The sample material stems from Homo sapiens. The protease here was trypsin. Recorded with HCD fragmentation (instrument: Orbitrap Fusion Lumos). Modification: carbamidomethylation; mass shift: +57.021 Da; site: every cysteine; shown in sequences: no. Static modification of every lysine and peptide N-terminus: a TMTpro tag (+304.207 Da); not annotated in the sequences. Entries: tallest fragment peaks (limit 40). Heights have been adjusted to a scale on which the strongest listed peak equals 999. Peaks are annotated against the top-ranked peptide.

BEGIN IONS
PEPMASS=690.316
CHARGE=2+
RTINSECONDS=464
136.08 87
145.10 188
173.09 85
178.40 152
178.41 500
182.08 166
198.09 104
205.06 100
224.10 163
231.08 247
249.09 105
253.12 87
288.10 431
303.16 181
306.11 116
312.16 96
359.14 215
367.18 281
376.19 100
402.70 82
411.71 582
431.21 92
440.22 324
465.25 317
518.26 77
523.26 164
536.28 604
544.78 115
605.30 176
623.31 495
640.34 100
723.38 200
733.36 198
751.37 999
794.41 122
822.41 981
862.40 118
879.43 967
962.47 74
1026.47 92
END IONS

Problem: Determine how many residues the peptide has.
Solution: It contains 10 residues.

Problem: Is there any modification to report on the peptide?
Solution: Yes; oxidation on M7.

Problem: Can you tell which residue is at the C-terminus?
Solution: Y, that is, tyrosine.

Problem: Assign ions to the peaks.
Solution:
751.37,b4
822.41,b5
879.43,b6
536.28,b2
623.31,b3
288.10,internal GM[+15.9949]T-H2O
465.25,b1
231.08,internal M[+15.9949]T-H2O
723.38,a4
733.36,b4-H2O
145.10,internal TA-CO
605.30,b3-H2O
182.08,y1
794.41,a5
862.40,b6-NH3
306.11,internal GM[+15.9949]T
249.09,internal M[+15.9949]T
205.06,internal GM[+15.9949]
1026.47,b7
136.08,imm Y
253.12,y2
173.09,internal TA
962.47,b7-CH4SO

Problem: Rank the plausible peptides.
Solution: CASQAGM[+15.9949]TAY
Reliability: firm, 99%

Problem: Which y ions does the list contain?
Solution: y1 and y2.